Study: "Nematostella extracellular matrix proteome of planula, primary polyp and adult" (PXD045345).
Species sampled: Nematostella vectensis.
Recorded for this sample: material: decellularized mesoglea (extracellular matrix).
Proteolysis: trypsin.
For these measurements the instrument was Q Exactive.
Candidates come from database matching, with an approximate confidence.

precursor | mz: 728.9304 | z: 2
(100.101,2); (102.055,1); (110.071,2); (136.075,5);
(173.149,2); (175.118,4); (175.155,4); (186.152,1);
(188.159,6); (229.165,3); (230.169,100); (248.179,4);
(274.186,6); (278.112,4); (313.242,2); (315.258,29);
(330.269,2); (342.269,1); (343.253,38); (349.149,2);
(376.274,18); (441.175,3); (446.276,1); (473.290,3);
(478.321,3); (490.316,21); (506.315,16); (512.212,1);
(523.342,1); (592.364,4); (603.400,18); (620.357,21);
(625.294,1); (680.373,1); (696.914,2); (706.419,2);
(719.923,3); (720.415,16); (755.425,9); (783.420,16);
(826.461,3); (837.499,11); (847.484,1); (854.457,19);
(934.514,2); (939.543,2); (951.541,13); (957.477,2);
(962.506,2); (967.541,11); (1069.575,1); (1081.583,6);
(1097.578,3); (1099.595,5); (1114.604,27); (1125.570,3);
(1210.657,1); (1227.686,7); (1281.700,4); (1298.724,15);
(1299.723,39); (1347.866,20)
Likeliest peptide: [+229.1629]-IYNYALNK[+229.1629]
Assignment confidence: almost certain, 99%
Alternative assignments: -
Modifications: a TMT 6/10/11-plex tag on the N-terminus and a TMT 6/10/11-plex tag on K8
Mass error: -2.0 ppm
Backbone bonds with an ion: 7 of 7
Annotated peaks:
376.274 → y(1)
490.316 → y(2)
603.400 → y(3)
837.499 → y(5)
951.541 → y(6)
1114.604 → y(7)
343.253 → b(1)
506.315 → b(2)
620.357 → b(3)
783.420 → b(4)
854.457 → b(5)
967.541 → b(6)
1081.583 → b(7)
473.290 → y(2)-NH3
934.514 → y(6)-NH3
1097.578 → y(7)-NH3
315.258 → a(1)
478.321 → a(2)
592.364 → a(3)
755.425 → a(4)
826.461 → a(5)
939.543 → a(6)
719.923 → prec-H2O^2+
720.415 → prec-NH3^2+
278.112 → int(YN)
349.149 → int(NYA)
441.175 → int(YNY)
512.212 → int(YNYA)
136.075 → immonium Y
230.169 → whole tag